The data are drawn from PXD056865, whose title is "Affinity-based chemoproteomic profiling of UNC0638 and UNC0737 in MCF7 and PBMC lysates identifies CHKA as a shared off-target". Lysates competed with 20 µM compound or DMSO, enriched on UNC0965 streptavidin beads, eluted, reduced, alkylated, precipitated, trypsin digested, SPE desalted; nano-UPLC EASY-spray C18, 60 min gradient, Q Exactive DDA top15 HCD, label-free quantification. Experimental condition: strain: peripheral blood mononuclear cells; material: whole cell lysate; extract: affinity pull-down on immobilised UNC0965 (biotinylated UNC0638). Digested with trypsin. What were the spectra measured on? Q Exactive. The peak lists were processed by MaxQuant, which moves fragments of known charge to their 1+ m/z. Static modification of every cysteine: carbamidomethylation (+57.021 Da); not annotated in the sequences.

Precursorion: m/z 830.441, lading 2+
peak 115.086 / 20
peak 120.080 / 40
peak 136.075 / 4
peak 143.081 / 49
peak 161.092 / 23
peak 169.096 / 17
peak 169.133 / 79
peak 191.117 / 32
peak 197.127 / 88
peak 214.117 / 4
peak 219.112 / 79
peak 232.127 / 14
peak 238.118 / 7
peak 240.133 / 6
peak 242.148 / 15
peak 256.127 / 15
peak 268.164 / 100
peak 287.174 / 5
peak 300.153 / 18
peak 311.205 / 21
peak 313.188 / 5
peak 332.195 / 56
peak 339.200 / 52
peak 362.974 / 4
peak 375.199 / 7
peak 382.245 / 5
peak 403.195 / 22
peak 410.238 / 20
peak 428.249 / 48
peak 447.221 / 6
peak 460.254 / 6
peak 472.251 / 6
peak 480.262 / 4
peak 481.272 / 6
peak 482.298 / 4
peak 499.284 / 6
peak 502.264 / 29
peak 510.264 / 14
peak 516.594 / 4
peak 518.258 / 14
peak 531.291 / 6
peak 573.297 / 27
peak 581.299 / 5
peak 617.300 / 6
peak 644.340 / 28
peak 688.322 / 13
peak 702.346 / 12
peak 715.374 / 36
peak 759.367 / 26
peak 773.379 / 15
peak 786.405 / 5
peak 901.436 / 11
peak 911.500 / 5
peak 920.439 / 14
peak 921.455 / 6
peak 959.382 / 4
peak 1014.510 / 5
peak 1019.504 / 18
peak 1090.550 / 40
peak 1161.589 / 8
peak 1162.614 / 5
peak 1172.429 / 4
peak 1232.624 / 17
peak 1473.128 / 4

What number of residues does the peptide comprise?
Length: 18 residues.

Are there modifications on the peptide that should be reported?
None.

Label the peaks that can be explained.
y2 (161.092); y3 (232.127); y5 (428.249); y6 (499.284); b2 (219.112); b3 (332.195); b5 (518.258); b7 (702.346); b8 (773.379); b9 (920.439); b11 (1090.550); b12 (1161.589); b13 (1232.624); y2-H2O (143.081); y3-H2O (214.117); y4-H2O (313.188); a2 (191.117); int(PSA-H2O) (238.118); int(AAP) (240.133); int(VAA) (242.148); int(PSA) (256.127); int(APV) (268.164); int(LAD) (300.153); int(AAPV) (339.200); int(PSAF) (403.195); int(FLAD) (447.221); int(PSAFV) (502.264); int(PSAFVA) (573.297); immonium F (120.080)

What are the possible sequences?
#1 AFLADPSAFVAAAPVAAA (very high)

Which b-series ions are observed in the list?
b2, b3, b5, b7, b8, b9, b11, b12 and b13.

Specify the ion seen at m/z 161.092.
m/z 161.092 is y2: the last 2 residues (AA), charge 1+.

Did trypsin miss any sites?
None.

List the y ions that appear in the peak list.
y2, y3, y5 and y6.